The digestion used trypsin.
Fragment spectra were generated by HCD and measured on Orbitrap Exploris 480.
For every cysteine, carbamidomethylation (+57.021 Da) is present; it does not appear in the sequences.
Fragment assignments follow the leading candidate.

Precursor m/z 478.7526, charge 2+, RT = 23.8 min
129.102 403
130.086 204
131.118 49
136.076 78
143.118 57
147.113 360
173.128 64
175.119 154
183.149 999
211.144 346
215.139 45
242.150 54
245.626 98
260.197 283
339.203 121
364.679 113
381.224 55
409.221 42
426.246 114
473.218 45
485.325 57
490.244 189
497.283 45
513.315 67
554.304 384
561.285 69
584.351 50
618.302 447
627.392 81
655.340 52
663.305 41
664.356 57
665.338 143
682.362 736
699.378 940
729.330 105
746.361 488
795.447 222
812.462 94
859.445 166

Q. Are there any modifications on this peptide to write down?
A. Yes, this peptide has oxidation on M7.

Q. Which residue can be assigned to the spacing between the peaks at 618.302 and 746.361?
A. Peak-to-peak difference 128.059; matches glutamine (Q), residue mass 128.059.

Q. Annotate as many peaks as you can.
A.
m/z 175.119: y1
m/z 183.149: a2
m/z 211.144: b2
m/z 245.626: y4++
m/z 339.203: b3
m/z 426.246: y4-CH4SO
m/z 473.218: y4-NH3
m/z 490.244: y4
m/z 497.283: y5-CH4SO
m/z 554.304: y6-CH4SO
m/z 561.285: y5
m/z 618.302: y6
m/z 682.362: y7-CH4SO
m/z 729.330: y7-NH3
m/z 746.361: y7
m/z 795.447: y8-CH4SO
m/z 859.445: y8

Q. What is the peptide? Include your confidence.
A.
* PLQGAPM(ox)AR (0.95)
* PLQGAP(ox)MAR (0.05)
Too few site-determining ions to place the modification firmly.